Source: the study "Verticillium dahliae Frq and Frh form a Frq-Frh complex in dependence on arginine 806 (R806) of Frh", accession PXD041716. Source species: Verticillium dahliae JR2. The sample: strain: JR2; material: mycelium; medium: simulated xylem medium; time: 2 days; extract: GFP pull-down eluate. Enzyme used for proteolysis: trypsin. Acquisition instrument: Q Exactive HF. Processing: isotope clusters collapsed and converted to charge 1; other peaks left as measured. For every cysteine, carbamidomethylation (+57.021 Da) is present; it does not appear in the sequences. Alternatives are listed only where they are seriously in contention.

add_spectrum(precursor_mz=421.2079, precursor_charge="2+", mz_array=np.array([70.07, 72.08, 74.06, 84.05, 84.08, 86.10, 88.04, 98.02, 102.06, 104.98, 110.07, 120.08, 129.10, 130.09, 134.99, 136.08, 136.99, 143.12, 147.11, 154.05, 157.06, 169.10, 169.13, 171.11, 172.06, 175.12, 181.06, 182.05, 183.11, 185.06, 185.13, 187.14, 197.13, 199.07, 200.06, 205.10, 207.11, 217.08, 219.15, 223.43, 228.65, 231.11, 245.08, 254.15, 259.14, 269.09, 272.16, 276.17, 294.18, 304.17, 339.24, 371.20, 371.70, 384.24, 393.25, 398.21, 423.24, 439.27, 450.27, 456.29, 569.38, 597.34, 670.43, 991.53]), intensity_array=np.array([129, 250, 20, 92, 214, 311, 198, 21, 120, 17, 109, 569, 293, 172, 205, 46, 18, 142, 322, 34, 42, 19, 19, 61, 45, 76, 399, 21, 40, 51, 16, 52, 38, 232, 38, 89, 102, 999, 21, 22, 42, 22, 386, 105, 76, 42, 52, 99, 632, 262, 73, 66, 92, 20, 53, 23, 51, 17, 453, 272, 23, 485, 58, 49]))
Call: DEFGVFK
Certainty: 99%
Competing matches: none found
PTMs: none
Chemical formula: C40H56N8O12
Precursor error: -0.6 ppm
Explained intensity: 62%
Cleavages seen: 5 of 6
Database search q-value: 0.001
Protein: 1,4-alpha-glucan-branching enzyme (BJF96_g6249, A0A2J8DY59)
Residues: 118-124
Organism: Verticillium dahliae
Annotation: {"72.08": "imm. V", "84.05": "imm. E-H2O", "84.08": "imm. K-NH3", "88.04": "a1", "102.06": "imm. E", "120.08": "imm. F", "129.10": "y1-H2O", "130.09": "y1-NH3", "147.11": "y1", "205.10": "internal FG", "217.08": "a2", "245.08": "b2", "276.17": "y2-H2O", "294.18": "y2", "304.17": "internal FGV", "393.25": "y3", "450.27": "y4", "597.34": "y5"}